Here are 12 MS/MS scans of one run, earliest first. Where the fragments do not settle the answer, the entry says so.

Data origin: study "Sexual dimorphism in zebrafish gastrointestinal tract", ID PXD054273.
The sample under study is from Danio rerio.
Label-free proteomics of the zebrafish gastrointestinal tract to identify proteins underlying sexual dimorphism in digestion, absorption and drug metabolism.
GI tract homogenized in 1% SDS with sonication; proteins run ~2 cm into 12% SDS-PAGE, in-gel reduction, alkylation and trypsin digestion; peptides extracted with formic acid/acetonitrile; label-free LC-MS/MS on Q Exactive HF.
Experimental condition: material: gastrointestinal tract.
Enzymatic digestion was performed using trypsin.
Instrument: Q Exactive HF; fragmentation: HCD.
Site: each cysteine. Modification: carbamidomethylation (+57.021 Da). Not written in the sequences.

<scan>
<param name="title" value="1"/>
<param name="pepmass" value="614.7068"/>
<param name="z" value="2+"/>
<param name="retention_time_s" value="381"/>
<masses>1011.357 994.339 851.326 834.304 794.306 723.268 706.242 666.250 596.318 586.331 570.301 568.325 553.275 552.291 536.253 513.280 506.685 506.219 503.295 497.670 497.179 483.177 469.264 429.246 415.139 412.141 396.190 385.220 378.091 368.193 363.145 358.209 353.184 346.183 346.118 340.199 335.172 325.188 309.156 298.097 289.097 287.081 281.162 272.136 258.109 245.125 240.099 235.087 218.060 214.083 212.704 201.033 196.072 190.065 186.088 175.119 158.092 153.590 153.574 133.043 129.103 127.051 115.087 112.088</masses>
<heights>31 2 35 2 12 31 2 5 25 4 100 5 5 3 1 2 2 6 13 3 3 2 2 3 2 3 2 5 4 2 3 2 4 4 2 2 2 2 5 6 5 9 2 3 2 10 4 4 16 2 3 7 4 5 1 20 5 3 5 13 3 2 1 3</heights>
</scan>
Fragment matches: 175.119 y1 +R, 346.183 y3 +GN, 506.219 y4 +C, 666.250 y5 +C, 723.268 y6 +G, 794.306 y7 +A, 851.326 y8 +G, 1011.357 y9 +C, 218.060 b2 +GC, 378.091 b3 +C, 158.092 y1-17, 272.136 y2-17, 706.242 y6-17, 834.304 y8-17, 994.339 y9-17, 497.670 y9-17^2, 190.065 a2, 186.088 internal GAG, 289.097 internal CGA, 346.118 internal CGAG, 112.088 immonium R-17, 133.043 immonium C(cam)
Assignment: GCCGAGCCGNR
Probability correct: 0.99
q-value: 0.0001
Stretches of unproven order: G1-C2, G9-N10

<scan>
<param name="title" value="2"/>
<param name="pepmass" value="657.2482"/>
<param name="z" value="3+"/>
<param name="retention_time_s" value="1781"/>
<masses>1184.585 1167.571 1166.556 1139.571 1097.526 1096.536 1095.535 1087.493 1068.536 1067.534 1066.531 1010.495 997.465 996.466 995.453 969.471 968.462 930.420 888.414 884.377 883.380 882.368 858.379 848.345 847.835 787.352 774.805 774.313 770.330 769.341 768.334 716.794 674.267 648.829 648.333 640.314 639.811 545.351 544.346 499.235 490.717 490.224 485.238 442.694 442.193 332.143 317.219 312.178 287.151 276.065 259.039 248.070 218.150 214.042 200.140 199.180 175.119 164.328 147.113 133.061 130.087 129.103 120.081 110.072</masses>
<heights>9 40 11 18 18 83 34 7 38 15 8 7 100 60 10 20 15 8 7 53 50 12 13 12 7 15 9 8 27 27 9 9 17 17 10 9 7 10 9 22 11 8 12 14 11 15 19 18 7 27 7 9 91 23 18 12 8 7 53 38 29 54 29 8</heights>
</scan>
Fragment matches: 175.119 y1 +R, 312.178 y2 +H, 674.267 y5 +CSD, 787.352 y6 +L, 716.794 y13^2, 774.313 y14^2 +D, 847.835 y15^2 +F, 276.065 b2 +DC, 769.341 y6-18, 770.330 y6-17, 248.070 a2, 110.072 immonium H, 120.081 immonium F
Assignment: DCFDGSDEDAALCSDHR
Probability correct: 0.99
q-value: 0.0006
Stretches of unproven order: D1-C2, G5-A11, C13-D15
Probable second peptide in the scan: FRDYADNLVAK (2+), giving 147.113 y1, 218.150 y2, 317.219 y3, 544.346 y5, 768.334 b6, 995.453 b8

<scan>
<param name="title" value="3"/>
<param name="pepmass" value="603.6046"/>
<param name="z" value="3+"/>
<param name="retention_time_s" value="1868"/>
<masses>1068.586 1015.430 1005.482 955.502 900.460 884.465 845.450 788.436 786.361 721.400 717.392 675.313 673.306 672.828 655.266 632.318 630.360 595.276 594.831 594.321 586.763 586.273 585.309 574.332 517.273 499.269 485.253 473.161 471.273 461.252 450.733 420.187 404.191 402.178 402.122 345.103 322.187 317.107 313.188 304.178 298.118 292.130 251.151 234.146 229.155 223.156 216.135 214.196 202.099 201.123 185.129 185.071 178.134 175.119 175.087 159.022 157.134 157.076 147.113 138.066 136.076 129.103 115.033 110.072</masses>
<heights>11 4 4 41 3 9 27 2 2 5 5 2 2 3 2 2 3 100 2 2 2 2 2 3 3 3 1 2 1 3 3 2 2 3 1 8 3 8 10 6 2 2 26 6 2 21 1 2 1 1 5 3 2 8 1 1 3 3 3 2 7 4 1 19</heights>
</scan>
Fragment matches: 175.119 y1 +R, 675.313 y5, 900.460 y7 +PK, 450.733 y7^2, 672.828 y11^2, 136.076 immonium Y
Assignment: GDYETIDDPKYSYSR
Probability correct: 0.90
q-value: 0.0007
Stretches of unproven order: G1-E4, T5-D8, P9-K10, Y11-S14
Probable second peptide in the scan: HLAYFIGTQR (2+), giving 251.151 b2, 322.187 b3, 461.252 y4, 485.253 b4, 574.332 y5, 632.318 b5, 721.400 y6, 884.465 y7, 955.502 y8, 1068.586 y9

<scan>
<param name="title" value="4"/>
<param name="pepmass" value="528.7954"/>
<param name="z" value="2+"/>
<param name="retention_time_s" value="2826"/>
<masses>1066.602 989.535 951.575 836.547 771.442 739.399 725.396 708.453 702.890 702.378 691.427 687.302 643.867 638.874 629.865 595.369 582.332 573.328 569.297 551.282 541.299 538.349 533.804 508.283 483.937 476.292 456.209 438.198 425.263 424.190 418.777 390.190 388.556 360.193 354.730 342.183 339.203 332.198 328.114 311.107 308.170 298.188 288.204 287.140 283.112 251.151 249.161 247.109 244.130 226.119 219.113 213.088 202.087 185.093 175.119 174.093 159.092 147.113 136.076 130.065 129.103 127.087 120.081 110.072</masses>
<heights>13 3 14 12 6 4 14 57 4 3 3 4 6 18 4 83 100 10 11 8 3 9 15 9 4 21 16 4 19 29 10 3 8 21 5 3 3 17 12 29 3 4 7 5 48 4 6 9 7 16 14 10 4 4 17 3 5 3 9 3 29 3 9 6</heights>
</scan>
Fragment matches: 175.119 y1 +R, 288.204 y2 +L, 771.442 y7, 159.092 immonium W
Assignment: VWADVTPLR
Probability correct: 0.60
Probable second peptide in the scan: M(ox)YLPDDKLGLHLR (3+), giving 311.107 b2, 424.190 b3, 425.263 y3, 538.349 y4, 595.369 y5, 708.453 y6, 836.547 y7, 951.575 y8, 1066.602 y9

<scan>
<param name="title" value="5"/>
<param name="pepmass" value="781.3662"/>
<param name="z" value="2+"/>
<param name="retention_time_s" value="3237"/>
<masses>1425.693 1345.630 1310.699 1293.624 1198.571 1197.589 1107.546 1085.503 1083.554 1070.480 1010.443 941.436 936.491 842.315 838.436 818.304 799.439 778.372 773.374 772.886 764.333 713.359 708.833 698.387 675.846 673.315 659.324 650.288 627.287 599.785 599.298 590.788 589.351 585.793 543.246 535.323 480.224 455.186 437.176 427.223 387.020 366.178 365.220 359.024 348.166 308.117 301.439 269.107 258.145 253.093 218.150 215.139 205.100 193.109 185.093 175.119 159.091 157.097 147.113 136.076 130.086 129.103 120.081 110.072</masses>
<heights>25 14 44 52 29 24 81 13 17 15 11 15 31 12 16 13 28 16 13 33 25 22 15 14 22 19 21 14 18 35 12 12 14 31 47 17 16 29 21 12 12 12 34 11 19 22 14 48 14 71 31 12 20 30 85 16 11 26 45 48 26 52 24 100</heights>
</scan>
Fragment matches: 175.119 y1 +R, 838.436 y7, 1107.546 y10 +PGD, 1293.624 y11 +W, 269.107 b2 +HM, 455.186 b3 +W, 437.176 b3-18, 110.072 immonium H, 136.076 immonium Y, 159.091 immonium W
Assignment: HMWPGDLSNVYSR
Probability correct: 0.90
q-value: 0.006
Stretches of unproven order: H1-M2, P4-D6, L7-S12
Probable second peptide in the scan: HDLNFHTYGLFAK (2+), giving 147.113 y1, 218.150 y2, 253.093 b2, 365.220 y3, 366.178 b3, 480.224 b4, 535.323 y5, 627.287 b5, 698.387 y6, 799.439 y7, 936.491 y8, 1198.571 b10, 1310.699 y11, 1345.630 b11

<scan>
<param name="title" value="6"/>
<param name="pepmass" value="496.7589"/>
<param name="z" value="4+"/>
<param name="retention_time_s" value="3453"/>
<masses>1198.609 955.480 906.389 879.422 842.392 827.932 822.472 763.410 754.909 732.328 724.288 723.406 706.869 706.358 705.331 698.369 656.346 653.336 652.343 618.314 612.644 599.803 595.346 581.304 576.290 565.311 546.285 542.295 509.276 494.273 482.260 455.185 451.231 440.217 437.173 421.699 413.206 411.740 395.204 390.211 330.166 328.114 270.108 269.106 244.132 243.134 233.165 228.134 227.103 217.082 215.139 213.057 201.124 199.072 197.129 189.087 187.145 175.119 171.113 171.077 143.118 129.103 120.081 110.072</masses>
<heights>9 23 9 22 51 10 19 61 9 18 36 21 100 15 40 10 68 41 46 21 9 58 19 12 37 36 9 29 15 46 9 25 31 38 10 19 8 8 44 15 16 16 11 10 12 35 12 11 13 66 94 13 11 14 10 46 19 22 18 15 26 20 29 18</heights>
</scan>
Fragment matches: 175.119 y1 +R, 390.211 y3 +TN, 576.290 y4 +W, 705.331 y5 +E, 842.392 y6 +H, 421.699 y6^2, 955.480 y7 +L, 542.295 y8^2 +K, 1198.609 y9 +D, 599.803 y9^2, 656.346 y10^2 +I, 706.869 y11^2 +T, 763.410 y12^2 +L, 509.276 y12^3, 827.932 y13^2 +E, 581.304 y14^3 +S, 243.134 b2 +LE, 330.166 b3 +S, 215.139 a2, 189.087 internal ES-28, 199.072 internal ES-18, 217.082 internal ES, 244.132 internal DK, 110.072 immonium H
Assignment: LESELTIDKLHEWTNR
Probability correct: 0.99
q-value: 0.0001
Stretches of unproven order: L1-E2, T14-N15
Probable second peptide in the scan: HMWPGDLSAVYGR (3+), giving 269.106 b2, 395.204 y3, 455.185 b3, 494.273 y4, 565.311 y5, 652.343 y6, 724.288 b6

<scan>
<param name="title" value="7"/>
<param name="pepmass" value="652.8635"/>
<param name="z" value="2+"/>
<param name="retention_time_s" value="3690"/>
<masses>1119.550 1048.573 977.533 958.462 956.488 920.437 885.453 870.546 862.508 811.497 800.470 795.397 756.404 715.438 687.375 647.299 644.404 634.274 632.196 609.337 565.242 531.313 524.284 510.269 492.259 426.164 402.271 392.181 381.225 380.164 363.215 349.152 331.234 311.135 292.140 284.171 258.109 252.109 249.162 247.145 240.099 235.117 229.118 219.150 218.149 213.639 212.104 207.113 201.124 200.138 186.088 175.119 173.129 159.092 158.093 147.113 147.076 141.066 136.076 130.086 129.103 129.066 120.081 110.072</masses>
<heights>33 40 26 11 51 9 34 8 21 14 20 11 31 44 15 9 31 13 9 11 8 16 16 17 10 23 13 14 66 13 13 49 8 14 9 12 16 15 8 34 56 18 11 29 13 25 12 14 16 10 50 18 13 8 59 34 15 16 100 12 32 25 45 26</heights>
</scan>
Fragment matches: 147.113 y1 +K, 687.375 y6, 800.470 y7 +L, 229.118 b2 +ID, 392.181 b3 +Y, 129.103 y1-18, 130.086 y1-17, 201.124 a2, 136.076 immonium Y
Assignment: IDYILNLANQK
Probability correct: 0.99
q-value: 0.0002
Stretches of unproven order: I1-D2, N6-Q10

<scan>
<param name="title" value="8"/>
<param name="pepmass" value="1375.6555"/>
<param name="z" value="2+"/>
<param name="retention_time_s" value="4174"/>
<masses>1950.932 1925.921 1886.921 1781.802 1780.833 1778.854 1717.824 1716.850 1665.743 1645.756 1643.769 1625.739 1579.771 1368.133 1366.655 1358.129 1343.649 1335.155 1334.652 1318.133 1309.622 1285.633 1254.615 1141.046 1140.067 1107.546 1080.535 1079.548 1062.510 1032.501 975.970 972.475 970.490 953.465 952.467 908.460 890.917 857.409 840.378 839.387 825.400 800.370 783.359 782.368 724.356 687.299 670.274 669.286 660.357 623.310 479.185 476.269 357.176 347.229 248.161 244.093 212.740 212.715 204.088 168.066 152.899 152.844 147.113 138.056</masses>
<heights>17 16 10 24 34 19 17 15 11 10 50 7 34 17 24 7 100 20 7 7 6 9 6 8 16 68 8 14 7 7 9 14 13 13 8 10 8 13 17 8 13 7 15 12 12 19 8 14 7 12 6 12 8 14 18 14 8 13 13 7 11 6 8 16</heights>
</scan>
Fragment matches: 147.113 y1 +K, 248.161 y2 +T, 347.229 y3 +V, 476.269 y4 +E, 623.310 y5 +M(ox), 724.356 y6 +T, 825.400 y7 +T, 972.475 y8 +F, 1285.633 y11 +AEI, 1643.769 y14 +PTC, 1780.833 y15 +H, 890.917 y15^2, 1950.932 y17 +GI, 975.970 y17^2, 1032.501 y18^2 +I, 1140.067 y20^2 +NT, 1318.133 y23^2 +QLD, 244.093 b2 +DQ, 357.176 b3 +L, 687.299 b6 +DNT, 800.370 b7 +I, 857.409 b8 +G, 970.490 b9 +I, 1107.546 b10 +H, 1665.743 b15, 1778.854 b16 +I, 1925.921 b17 +F, 660.357 y6-64, 1579.771 y14-64, 1625.739 y14-18, 1309.622 y23-17^2, 669.286 b6-18, 670.274 b6-17, 782.368 b7-18, 783.359 b7-17, 839.387 b8-18, 840.378 b8-17, 952.467 b9-18, 953.465 b9-17, 1079.548 a10, 1343.649 precursor-64^2, 1366.655 precursor-18^2, 479.185 internal TTM(ox)E
Assignment: DQLDNTIGIHPTCAEIFTTM(ox)EVTK
Probability correct: 0.99
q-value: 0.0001
Stretches of unproven order: N5-T6, P11-C13, A14-E15

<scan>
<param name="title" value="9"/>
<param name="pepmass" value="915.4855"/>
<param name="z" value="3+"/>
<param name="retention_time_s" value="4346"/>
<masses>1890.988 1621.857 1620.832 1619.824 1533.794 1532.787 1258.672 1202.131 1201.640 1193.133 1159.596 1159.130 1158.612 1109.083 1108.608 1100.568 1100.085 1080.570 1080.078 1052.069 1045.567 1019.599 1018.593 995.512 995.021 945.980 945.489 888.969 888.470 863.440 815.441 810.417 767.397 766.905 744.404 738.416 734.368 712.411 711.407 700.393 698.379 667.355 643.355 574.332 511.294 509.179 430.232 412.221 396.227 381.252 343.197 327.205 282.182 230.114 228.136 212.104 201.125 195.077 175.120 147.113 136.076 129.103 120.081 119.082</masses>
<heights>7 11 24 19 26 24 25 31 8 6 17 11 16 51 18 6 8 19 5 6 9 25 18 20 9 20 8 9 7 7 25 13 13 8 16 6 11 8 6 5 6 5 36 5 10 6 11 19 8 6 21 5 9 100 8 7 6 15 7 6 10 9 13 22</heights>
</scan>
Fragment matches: 147.113 y1 +K, 643.355 y5, 744.404 y6 +T, 815.441 y7 +A, 1045.567 y9 +MV, 1159.596 y10 +N, 1532.787 y13 +PYI, 766.905 y13^2, 1619.824 y14 +S, 810.417 y14^2, 888.470 y16^2 +GV, 945.489 y17^2 +N, 995.021 y18^2 +V, 1080.078 y20^2 +GL, 1201.640 y23^2 +SVG, 230.114 b2 +TQ, 343.197 b3 +L, 430.232 b4 +S, 129.103 y1-18, 1100.085 y21-17^2, 1193.133 y23-17^2, 212.104 b2-18, 412.221 b4-18, 511.294 b5-18, 738.416 b8-18, 1108.608 b12-17, 201.125 internal LS, 228.136 internal IN, 327.205 internal LVN, 136.076 immonium Y, 888.969 y16^2+i, 1533.794 y13+i, 1620.832 y14+i
Assignment: TQLSVGGLVNGVSPYINMVATPENRK
Probability correct: 0.99
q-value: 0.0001
Stretches of unproven order: T1-Q2, V5-G6, G7-L8, G11-V12, P14-I16, M18-V19, P22-R25

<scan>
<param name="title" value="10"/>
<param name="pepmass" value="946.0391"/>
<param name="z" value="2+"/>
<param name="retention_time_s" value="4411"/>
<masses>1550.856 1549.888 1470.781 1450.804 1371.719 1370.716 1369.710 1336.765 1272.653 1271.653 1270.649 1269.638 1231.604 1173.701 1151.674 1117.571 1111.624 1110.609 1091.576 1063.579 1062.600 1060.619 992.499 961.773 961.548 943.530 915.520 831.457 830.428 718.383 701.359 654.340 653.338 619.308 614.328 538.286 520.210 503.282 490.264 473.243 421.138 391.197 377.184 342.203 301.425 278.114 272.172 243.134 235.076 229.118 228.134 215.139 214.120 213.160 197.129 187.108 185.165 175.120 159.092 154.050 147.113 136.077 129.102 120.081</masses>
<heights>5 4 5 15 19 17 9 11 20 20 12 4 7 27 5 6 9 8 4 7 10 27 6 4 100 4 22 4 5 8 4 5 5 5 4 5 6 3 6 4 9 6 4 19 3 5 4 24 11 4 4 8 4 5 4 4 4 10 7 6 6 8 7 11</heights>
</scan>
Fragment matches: 175.120 y1 +R, 961.548 y9, 1060.619 y10 +V, 1173.701 y11 +L, 1336.765 y12 +Y, 1450.804 y13 +N, 1549.888 y14 +V, 243.134 b2 +IE, 342.203 b3 +V, 718.383 b6 +VNY, 831.457 b7 +L, 943.530 y9-18, 538.286 b5-17, 701.359 b6-17, 215.139 a2, 185.165 internal LV-28, 197.129 internal VP, 213.160 internal LV, 214.120 internal VN, 229.118 internal EV, 278.114 internal NY, 377.184 internal VNY, 391.197 internal NYL, 490.264 internal VNYL, 136.077 immonium Y
Assignment: IEVVNYLVPSAVYGIVR
Probability correct: 0.99
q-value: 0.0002
Stretches of unproven order: I1-E2, P9-V16

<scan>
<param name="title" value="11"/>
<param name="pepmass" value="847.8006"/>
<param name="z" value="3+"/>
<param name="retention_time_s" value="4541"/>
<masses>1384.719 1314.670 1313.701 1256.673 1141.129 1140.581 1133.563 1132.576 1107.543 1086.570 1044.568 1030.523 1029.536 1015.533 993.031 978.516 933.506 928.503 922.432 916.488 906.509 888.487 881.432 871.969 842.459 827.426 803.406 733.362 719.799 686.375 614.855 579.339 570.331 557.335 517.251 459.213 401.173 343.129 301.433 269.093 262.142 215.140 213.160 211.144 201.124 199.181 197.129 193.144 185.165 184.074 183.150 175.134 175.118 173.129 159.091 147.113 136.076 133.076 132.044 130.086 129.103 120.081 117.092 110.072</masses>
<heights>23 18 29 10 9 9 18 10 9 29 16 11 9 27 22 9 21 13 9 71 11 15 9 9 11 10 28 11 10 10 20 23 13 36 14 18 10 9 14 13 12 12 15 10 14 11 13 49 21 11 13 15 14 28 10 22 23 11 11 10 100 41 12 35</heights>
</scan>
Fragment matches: 147.113 y1 +K, 262.142 y2 +D, 557.335 y5 +PVV, 686.375 y6 +E, 928.503 y8 +EL, 1015.533 y9 +S, 1086.570 y10 +A, 1256.673 y12 +GL, 1313.701 y13 +G, 1384.719 y14 +A, 803.406 b7, 916.488 b8 +I, 1044.568 b9 +K, 579.339 b10^2 +I, 614.855 b11^2 +A, 871.969 b17^2, 993.031 b19^2 +LE, 129.103 y1-18, 130.086 y1-17, 570.331 b10-18^2, 120.081 immonium F
Assignment: SPRVESFIKIAGGLASELEPVVDK
Probability correct: 0.99
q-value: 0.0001
Stretches of unproven order: S1-F7, G13-L14, P20-V22

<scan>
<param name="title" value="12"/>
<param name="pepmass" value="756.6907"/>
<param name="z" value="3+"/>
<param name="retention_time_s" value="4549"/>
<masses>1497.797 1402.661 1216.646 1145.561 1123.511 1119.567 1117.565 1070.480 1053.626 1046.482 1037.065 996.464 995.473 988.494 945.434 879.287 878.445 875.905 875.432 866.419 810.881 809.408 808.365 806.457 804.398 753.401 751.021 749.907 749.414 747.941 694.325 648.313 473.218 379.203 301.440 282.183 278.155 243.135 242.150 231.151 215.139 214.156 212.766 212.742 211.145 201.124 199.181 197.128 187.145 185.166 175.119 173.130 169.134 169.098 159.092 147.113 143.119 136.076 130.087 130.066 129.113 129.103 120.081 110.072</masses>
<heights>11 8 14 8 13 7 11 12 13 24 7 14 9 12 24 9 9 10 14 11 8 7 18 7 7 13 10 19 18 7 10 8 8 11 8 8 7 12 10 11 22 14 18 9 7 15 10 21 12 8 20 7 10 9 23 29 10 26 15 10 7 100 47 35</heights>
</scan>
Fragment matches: 147.113 y1 +K, 278.155 y2 +M, 379.203 y3 +T, 694.325 y5 +WE, 808.365 y6 +N, 945.434 y7 +H, 473.218 y7^2, 1046.482 y8 +T, 1145.561 y9 +V, 1402.661 y11 +EQ, 810.881 y13^2 +FA, 1070.480 y17^2, 648.313 b5, 866.419 b7 +FA, 995.473 b8 +E, 1123.511 b9 +Q, 129.103 y1-18, 130.087 y1-17, 751.021 precursor-17^3, 110.072 immonium H, 120.081 immonium F, 159.092 immonium W
Assignment: KFGWEFAEQVTHNWETMK
Probability correct: 0.99
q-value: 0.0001
Stretches of unproven order: F2-E5, F6-A7, W14-E15